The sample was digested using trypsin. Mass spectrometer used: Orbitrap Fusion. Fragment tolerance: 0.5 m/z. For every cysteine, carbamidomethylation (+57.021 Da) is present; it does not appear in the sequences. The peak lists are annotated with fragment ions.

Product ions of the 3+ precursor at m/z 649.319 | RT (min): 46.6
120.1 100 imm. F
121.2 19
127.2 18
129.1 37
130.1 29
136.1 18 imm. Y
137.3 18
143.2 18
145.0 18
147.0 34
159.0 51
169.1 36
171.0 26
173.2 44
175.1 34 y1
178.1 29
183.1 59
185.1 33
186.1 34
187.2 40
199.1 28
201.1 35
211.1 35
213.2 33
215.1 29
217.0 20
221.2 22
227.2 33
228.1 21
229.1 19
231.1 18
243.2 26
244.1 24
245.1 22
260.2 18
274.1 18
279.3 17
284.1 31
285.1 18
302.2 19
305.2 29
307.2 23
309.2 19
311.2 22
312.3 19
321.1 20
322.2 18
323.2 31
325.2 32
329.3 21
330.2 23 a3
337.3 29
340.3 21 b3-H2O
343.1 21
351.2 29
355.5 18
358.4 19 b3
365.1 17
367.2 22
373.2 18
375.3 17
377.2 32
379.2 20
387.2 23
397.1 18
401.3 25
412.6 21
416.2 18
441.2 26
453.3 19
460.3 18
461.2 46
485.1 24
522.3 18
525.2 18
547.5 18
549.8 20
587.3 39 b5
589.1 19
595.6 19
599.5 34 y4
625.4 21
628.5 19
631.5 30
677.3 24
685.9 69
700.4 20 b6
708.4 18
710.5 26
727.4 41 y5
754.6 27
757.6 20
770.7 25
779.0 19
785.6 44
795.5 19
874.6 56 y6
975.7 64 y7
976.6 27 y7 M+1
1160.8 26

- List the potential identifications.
  NENQTLASITFQNYFR (0.99)

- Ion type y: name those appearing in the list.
  y1, y4, y5, y6 and y7.

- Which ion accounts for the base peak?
  The m/z 120.1 peak is imm. F, meaning the immonium ion of phenylalanine.

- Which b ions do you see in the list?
  b3, b5 and b6.

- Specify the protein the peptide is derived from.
  Protein translocase subunit SecA (secA, P57297), residues 367 to 382.